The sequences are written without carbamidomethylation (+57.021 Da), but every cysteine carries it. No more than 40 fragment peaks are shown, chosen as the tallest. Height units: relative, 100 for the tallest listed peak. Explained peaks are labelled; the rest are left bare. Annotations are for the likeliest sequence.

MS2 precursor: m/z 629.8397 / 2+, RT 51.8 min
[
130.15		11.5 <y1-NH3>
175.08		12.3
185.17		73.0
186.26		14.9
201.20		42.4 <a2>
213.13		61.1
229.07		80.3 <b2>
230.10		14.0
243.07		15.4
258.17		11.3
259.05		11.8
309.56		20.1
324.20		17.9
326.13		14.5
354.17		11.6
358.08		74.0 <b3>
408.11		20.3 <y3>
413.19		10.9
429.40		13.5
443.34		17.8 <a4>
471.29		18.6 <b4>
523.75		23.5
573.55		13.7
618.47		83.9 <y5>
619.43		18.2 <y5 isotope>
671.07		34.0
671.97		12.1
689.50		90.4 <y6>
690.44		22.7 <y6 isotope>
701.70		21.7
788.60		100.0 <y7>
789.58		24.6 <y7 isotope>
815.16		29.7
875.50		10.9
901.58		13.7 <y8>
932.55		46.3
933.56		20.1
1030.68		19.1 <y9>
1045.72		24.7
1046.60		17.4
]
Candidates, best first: {"VEEIVAPLCTK": "secure"}
Theoretical neutral mass: 1257.6639 Da
Intensity explained: 53%
Bonds covered: 6 of 10
Source protein: SAM-dependent methyltransferase (BK022_17430, A0A1S1P4Z0)
Protein positions: 164-174
Organism: Methylorubrum extorquens
Neutral mass: 1257.665 Da

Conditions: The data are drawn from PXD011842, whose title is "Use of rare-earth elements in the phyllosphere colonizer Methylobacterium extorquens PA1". Source species: Methylorubrum extorquens PA1. Sample details: strain: PA1; material: bacterial cells. Proteolytic enzyme: trypsin. Fragmentation by HCD; spectra measured on Orbitrap Fusion. Expect fragment mass errors of up to 0.5 m/z.